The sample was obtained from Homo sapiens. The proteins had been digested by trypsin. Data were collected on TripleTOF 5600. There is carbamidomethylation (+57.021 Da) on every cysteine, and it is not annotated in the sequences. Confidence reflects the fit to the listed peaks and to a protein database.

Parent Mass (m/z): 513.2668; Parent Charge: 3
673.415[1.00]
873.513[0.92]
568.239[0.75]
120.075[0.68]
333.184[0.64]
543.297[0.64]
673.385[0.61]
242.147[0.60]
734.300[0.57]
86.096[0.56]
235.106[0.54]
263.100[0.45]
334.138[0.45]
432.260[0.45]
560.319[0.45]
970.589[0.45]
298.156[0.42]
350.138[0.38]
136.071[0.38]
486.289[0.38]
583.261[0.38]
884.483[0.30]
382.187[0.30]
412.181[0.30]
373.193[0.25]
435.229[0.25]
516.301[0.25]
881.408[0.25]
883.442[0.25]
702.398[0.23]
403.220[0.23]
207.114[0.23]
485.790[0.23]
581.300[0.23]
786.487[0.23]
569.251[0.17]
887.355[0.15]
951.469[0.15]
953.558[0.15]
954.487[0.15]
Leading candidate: YADFAPSLLQVWK 0.99
Theoretical neutral mass: 1536.7977 Da | Share of listed intensity explained: 50% | Cleavages seen: 8 of 12 | Protein's organism: Homo sapiens | Order not shown by the fragments: Y1-A2, F4-A5, V11-K13
Explained peaks: 86.096 [imm. L/I], 207.114 [a2], 235.106 [b2], 334.138 [internal ADF], 350.138 [b3], 432.260 [y3], 485.790 [y8 2+], 543.297 [y4-NH3], 560.319 [y4], 568.239 [b5], 673.415 [y5], 734.300 [b7-H2O], 786.487 [y6], 873.513 [y7], 953.558 [y8-NH3], 970.589 [y8]